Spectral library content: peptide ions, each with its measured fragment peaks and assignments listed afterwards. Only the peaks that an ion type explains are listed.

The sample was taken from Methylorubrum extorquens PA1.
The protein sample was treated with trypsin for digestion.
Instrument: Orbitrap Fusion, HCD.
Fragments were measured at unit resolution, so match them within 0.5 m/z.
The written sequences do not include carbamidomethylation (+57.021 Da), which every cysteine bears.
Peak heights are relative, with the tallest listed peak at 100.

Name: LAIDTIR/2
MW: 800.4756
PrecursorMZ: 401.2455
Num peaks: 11
157.09 100 a2
175.12 38 y1
185.11 52 b2
389.19 67 y3
390.18 10 y3 isotope
487.27 17 y4-NH3
504.28 59 y4
505.34 13 y4 isotope
617.36 79 y5
618.41 13 y5 isotope
688.46 35 y6
How sure: firm